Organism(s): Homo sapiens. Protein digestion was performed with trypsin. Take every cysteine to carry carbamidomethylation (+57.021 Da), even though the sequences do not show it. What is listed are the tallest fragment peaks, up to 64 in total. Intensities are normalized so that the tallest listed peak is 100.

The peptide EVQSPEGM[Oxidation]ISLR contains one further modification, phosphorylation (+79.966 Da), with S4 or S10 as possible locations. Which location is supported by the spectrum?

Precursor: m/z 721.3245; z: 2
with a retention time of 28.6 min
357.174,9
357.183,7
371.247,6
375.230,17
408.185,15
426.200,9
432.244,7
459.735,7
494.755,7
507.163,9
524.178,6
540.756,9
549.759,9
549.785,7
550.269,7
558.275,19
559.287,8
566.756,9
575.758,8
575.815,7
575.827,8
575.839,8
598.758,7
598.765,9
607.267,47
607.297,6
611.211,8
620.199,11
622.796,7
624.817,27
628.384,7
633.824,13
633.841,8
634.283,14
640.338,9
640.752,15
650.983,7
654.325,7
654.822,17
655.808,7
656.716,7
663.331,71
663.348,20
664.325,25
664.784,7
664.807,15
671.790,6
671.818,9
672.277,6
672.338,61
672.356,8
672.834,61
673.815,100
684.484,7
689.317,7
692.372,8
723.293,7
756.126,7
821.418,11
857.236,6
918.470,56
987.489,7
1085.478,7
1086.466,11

It is on S4, making the peptide EVQS[Phospho]PEGM[Oxidation]ISLR. Compatible with y3 at 375.230, y7 at 821.418 and y8 at 918.470: S4. Not compatible: S10.

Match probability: 99%
Peak annotations: 375.230 (y3); 692.372 (y6); 821.418 (y7); 918.470 (y8); 459.735 (y8²⁺); 1085.478 (y9); 607.267 (y10²⁺); 357.174 (b3); 524.178 (b4); 987.489 (y9-H3PO4); 558.275 (y10-H3PO4²⁺); 598.758 (y10-NH3²⁺); 426.200 (b4-H3PO4); 672.338 (parent-H3PO4²⁺); 672.834 (parent-H3PO4²⁺+i)